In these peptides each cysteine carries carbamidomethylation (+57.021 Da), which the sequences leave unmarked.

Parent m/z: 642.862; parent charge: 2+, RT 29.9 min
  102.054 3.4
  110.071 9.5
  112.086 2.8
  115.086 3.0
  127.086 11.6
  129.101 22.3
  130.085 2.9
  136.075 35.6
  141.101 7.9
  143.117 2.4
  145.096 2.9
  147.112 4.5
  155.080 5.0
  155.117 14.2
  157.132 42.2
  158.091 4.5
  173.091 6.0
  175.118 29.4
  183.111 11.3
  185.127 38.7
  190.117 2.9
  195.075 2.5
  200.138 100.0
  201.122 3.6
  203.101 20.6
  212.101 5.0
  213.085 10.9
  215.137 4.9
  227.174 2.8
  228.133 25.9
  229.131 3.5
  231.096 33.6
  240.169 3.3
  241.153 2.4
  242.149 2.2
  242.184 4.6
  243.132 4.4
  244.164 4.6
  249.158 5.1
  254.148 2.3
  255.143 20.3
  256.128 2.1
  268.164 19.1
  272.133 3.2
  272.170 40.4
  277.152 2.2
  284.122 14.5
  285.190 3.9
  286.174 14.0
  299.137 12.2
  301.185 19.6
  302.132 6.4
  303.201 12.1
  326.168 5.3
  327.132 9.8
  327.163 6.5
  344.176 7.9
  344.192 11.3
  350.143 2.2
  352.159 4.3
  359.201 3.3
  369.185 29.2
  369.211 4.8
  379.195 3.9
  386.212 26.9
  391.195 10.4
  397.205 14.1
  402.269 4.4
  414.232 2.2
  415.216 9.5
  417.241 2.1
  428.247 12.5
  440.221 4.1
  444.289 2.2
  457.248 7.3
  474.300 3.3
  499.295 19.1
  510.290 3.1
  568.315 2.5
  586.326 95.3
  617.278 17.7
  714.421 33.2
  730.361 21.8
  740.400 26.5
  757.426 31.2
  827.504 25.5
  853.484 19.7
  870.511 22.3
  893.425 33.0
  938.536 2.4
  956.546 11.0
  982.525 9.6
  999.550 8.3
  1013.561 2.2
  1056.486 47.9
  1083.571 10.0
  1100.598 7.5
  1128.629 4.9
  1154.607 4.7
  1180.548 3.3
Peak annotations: {"y1 +R": 175.118, "y2 +P": 272.170, "y3 +N": 386.212, "y4 +L": 499.295, "y5 +S": 586.326, "y6 +K(carb)": 757.426, "y7 +L": 870.511, "y8 +E": 999.550, "y9 +T": 1100.598, "b2 +LA": 185.127, "b3 +T": 286.174, "b4 +E": 415.216, "b9": 1013.561, "y1-NH3": 158.091, "y2-NH3": 255.143, "y3-NH3": 369.185, "y5-H2O": 568.315, "y6-NH3": 740.400, "y7-NH3": 853.484, "y8-NH3": 982.525, "y9-NH3": 1083.571, "y10-NH3": 1154.607, "b3-H2O": 268.164, "b4-H2O": 397.205, "b5-H2O": 510.290, "a2": 157.132, "int AT-CO": 145.096, "int AT-H2O": 155.080, "int AT": 173.091, "int SL-H2O": 183.111, "int LN-CO": 200.138, "int SL": 201.122, "int TE-CO": 203.101, "int NP": 212.101, "int TE-H2O": 213.085, "int EL-CO": 215.137, "int LN": 228.133, "int TE": 231.096, "int EL": 243.132, "int ATE-H2O": 284.122, "int LK(carb)": 285.190, "int ATE": 302.132, "int TEL-H2O": 326.168, "int TEL": 344.176, "int ELK(carb)": 414.232, "immonium E": 102.054, "immonium R-NH3": 112.086}
Possible identities:
  LATELK(carb)SLNPR 90%
Modified residues: carbamylation on K6; Chemical formula: C55H97N17O18; Protein: Myeloperoxidase (MPO, P05164); Protein positions: 426-436; Species: Homo sapiens; Precursor neutral mass: 1283.709 Da

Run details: Sample species: Homo sapiens. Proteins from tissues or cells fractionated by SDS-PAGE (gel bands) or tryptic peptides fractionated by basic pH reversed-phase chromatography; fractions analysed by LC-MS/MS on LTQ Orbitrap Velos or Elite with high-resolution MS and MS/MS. Conditions of this sample: clinical group: histologically normal; time: adult; material: monocytes; extract: basic reversed-phase peptide fractionation; method: basic reversed-phase fractionation, LTQ Orbitrap Velos; fraction: 25. The digest was prepared with trypsin. Acquired with HCD fragmentation.